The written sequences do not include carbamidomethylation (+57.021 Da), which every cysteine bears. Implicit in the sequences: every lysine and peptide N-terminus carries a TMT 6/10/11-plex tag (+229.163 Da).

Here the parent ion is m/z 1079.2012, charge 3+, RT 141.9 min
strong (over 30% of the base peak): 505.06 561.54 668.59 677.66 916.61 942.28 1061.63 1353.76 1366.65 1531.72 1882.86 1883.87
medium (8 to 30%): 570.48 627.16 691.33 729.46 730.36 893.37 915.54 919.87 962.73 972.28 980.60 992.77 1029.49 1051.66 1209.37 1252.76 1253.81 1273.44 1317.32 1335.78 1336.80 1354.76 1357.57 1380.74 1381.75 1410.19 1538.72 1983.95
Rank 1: QHFSPLSLLTPCSSASNDSSAQSVSSGVR - 90%
Mods: only the fixed ones; Formula: C132[13C]4H220N39[15N]O49S; Theoretical neutral mass: 3234.5778 Da; Mass error: +1.2 ppm; Intensity explained: 65%; Bonds covered: 13 of 28; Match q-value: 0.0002; Protein: Ankyrin repeat domain-containing protein 17 (ANKRD17, O75179); Position in protein: 2370-2398; Order not fixed by the main ion series: Q1-S4, P5-L8, C12-S13, S14-A15, D18-A21, S23-V24, S25-V28
Interpreted peaks:
b8++: 570.48
b9++: 627.16
b10++: 677.66
b4: 729.46
b4 13C: 730.36
y18++: 893.37
y19++: 942.28
b16++: 972.28
y20++: 992.77
b17++: 1029.49
b21++: 1209.37
b9: 1252.76
b9 13C: 1253.81
b22++: 1273.44
b10-H2O: 1335.78
b10: 1353.76
b10 13C: 1354.76
b24++: 1366.65
y14: 1380.74
y14 13C: 1381.75
b28++: 1531.72
y16: 1538.72
y19: 1882.86
y19 13C: 1883.87
y20: 1983.95

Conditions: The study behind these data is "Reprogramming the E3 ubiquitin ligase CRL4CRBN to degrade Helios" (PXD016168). Source species: Homo sapiens. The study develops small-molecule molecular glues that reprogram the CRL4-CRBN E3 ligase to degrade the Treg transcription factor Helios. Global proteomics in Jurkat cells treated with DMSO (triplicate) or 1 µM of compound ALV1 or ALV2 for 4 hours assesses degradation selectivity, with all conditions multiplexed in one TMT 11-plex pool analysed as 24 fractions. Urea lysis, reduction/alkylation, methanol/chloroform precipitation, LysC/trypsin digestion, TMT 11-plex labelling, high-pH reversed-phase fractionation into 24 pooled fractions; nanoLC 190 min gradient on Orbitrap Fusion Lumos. The sample: run type: fraction series; strain: Jurkat; material: cells; health: T-cell acute lymphoblastic leukemia cell line; time: 4 hours; tmt channels: vehicle (DMSO) x3, ALV1 1 µM, ALV2 1 µM; fraction: 15. The digestion used trypsin. These are CID spectra acquired on Orbitrap Fusion Lumos. Low-resolution MS/MS; allow 0.5 m/z on fragment masses.